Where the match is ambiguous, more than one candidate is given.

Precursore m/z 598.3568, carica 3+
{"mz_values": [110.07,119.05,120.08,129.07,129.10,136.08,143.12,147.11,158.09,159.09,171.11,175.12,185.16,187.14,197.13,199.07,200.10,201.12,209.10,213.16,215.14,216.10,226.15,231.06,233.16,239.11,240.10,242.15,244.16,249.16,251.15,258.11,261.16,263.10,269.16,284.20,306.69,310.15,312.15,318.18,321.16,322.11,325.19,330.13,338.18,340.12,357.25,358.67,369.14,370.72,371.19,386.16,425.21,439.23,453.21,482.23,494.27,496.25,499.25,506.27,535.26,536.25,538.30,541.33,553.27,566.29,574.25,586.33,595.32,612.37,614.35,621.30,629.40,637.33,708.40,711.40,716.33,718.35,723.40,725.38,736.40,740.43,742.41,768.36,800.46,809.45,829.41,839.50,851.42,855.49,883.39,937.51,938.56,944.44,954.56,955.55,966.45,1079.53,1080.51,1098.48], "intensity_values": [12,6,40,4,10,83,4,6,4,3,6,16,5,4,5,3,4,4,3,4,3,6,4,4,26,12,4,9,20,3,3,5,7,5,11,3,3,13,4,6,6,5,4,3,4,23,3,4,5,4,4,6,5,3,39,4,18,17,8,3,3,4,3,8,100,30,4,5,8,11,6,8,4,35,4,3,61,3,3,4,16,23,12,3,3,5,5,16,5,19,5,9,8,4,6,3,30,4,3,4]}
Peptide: KVLEAAQVVLQEQLPK 0.90
Molecular formula: C81H141N21O24
Monoisotopic mass: 1792.0458 Da
Mass error: +1.5 ppm
Explained intensity: 16%
Bonds covered: 10 of 15
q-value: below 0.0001
Neutral mass: 1792.049 Da
Order not fixed by the main ion series: K1-A5, E12-Q13
Peak identities: y1-H2O at 129.10, y1 at 147.11, y2-H2O at 226.15, y2 at 244.16, b6++ at 306.69, y3 at 357.25, b7++ at 370.72, b5 at 541.33, b6 at 612.37, y5 at 614.35, b7-NH3 at 723.40, y6-NH3 at 725.38, b7 at 740.43, y6 at 742.41, b8 at 839.50, y7 at 855.49, b9 at 938.56, y8 at 954.56

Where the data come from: Digestion of the proteins employed trypsin. MS instrument: Q Exactive | fragmentation: HCD.